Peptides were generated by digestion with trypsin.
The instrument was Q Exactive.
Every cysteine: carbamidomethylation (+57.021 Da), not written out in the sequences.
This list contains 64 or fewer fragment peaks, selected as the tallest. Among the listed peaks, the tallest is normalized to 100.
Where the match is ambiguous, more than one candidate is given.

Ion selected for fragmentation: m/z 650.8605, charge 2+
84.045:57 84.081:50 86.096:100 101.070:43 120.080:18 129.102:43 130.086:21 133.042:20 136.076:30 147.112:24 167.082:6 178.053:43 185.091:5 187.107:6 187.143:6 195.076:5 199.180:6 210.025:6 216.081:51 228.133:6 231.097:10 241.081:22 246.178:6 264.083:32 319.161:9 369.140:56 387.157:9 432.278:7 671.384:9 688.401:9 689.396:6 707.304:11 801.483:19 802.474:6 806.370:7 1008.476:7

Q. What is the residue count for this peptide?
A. Its length is 11 residues.

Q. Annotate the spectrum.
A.
- imm(L/I), 86.10
- imm(E-H2O), 84.05
- b3-H2O, 369.14
- imm(K-NH3), 84.08
- y1-H2O, 129.10
- imm(Q), 101.07
- y1, 147.11
- b2-H2O, 241.08
- y1-NH3, 130.09
- y7, 801.48
- a2, 231.10
- y6, 688.40
- y6-NH3, 671.38
- b3, 387.16
- y4, 432.28
- y2, 246.18

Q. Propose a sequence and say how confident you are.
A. EEQLLQQSVVK
Confidence in the match: confident